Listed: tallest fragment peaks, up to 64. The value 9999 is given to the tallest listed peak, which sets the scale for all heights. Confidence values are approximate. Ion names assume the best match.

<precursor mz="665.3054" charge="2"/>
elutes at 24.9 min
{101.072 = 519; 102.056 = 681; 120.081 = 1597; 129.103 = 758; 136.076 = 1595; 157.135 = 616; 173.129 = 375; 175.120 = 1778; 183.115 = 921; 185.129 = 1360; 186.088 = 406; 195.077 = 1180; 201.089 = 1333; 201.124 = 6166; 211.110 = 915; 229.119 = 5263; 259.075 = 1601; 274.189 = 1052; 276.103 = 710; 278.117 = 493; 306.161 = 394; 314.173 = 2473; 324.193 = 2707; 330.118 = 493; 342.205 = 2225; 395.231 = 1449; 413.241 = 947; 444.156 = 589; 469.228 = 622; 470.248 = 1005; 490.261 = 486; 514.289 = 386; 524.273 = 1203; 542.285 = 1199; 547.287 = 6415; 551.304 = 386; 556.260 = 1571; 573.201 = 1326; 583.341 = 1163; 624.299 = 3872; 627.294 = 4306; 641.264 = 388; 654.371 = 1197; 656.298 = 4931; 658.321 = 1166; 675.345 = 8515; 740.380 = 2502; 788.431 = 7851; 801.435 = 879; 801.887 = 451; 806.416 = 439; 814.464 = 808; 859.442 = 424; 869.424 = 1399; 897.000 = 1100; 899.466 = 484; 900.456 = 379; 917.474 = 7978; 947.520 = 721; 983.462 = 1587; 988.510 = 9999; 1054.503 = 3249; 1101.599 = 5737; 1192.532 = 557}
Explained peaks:
y1: 175.120
y2: 306.161
y3: 469.228
y4: 556.260
y5: 627.294
y6: 740.380
y7: 869.424
y8: 983.462
y9: 1054.503
b2: 276.103
b2-NH3: 259.075
b3-NH3: 330.118
b4-NH3: 444.156
b5-NH3: 573.201
a1: 101.072
precursor-H2O 2+: 656.298
internal EIA: 314.173
Imm-E: 102.056
Imm-Y: 136.076
Potential peptides: {"QM[Oxidation]ANEIASYMR": "99%"}
Modifications: oxidation on M2
Calculated monoisotopic mass: 1328.5853 Da
Mass error: +8.2 ppm
Bond coverage: 9 of 10
Neutral mass: 1328.596 Da
Stretches of unproven order: Q1-M2
Apparently also in the isolation window: EVLAEIQGSEVR, 2+, precursor 665.36. Ions: b2 229.119, y2 274.189, b3 342.205, b4 413.241, y4 490.261, b5 542.285, y5 547.287, y6 675.345, y7 788.431, y8 917.474, y9 988.510, y10 1101.599

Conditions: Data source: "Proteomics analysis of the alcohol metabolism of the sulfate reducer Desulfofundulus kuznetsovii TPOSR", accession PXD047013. Origin (species): Desulfofundulus sp. TPOSR. The sample: strain: TPOSR (DSM 110707); genome: GCF_011393055.1; material: cells; treatment: lactate (20 mM) as electron donor; time: mid-exponential phase. The protease here was trypsin. Spectra from Orbitrap Exploris 480, fragmentation method HCD.